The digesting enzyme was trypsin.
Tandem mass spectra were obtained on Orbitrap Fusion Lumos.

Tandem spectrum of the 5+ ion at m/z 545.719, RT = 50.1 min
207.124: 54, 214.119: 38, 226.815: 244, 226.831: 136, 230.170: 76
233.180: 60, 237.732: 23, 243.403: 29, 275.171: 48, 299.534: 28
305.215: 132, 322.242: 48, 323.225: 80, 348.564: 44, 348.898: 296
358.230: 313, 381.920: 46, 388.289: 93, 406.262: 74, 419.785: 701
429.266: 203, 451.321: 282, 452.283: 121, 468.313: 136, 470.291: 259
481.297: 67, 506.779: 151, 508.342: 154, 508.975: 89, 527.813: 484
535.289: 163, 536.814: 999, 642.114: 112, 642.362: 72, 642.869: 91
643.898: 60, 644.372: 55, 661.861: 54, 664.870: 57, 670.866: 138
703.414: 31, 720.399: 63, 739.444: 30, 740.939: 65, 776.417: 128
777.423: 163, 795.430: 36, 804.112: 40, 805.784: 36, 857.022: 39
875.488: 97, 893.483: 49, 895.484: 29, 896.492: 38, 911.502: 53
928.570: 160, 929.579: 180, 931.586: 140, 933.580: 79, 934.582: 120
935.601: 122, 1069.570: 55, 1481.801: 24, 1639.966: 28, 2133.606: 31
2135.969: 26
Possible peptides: {"[+304.2071]-TK[+304.2071]PHVNVGTIGHVDH[+15.9949]GK[+304.2071]": "moderate"}
Neutral mass: 2723.559 Da
Fragment annotation:
305.215 whole tag
358.230 b4³⁺
406.262 b1
419.785 b2²⁺
429.266 b6³⁺
451.321 y1
468.313 b3²⁺
481.297 b8³⁺
506.779 y6²⁺
508.342 y2
535.289 y7²⁺
644.372 y3-NH3
661.861 y10-H2O²⁺
670.866 y10²⁺
720.399 y11²⁺
776.417 y4
777.423 y12²⁺
857.022 b11²⁺
875.488 y5
895.484 y14²⁺
1069.570 y7